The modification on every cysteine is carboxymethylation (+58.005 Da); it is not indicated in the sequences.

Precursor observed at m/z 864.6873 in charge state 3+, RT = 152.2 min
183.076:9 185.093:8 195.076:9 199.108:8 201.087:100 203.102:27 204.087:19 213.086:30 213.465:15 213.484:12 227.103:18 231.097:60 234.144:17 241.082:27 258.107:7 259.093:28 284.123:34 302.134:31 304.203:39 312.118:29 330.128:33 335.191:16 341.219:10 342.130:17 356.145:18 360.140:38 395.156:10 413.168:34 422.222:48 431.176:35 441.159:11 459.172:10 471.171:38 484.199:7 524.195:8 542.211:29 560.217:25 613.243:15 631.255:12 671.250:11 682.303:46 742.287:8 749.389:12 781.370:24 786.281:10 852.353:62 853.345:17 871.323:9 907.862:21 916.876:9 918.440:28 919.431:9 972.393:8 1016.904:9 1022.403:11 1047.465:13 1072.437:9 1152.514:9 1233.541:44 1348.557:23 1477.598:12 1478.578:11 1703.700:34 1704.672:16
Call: AETEEAEEPEEDGEEHVCVSTSK, probability 0.99
Formula: C103H158N26O50S; Theoretical neutral mass: 2591.0341 Da; Explained intensity: 81%; Protein's organism: Callithrix jacchus; Stretches of unproven order: A1-E2, P9-E10, G13-E14, C18-V19, S22-K23
Explained peaks: 183.076: b2-H2O; 199.108: int. EP-CO; 201.087: b2; 203.102: y4-NH3²⁺; 213.086: int. ET-H2O; 227.103: int. EP; 231.097: int. ET; 234.144: y2; 241.082: int. EE-H2O; 259.093: int. EE; 284.123: b3-H2O; 302.134: b3; 312.118: int. EEA-H2O; 330.128: int. EEA; 335.191: y3; 342.130: int. ETE-H2O; 356.145: int. EEP; 360.140: int. ETE; 413.168: b4-H2O; 422.222: y4; 431.176: b4; 459.172: int. EEAE; 471.171: int. PEED; 542.211: b5-H2O; 560.217: b5; 613.243: b6-H2O; 631.255: b6; 682.303: y6; 742.287: b7-H2O; 781.370: y7; 852.353: y15²⁺; 871.323: b8-H2O; 907.862: y16-H2O²⁺; 916.876: y16²⁺; 918.440: y8; 972.393: y17-H2O²⁺; 1016.904: y18²⁺; 1047.465: y9; 1072.437: y19-H2O²⁺; 1233.541: y11; 1348.557: y12; 1477.598: y13; 1703.700: y15

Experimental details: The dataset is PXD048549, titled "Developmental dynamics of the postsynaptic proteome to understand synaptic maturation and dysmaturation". The study covers Callithrix jacchus and Mus musculus. Sample details: health: normal; time: adult; extract: postsynaptic density fraction. Digestion enzyme: trypsin. Peptides were fragmented with HCD and the spectra were recorded on Q Exactive HF-X.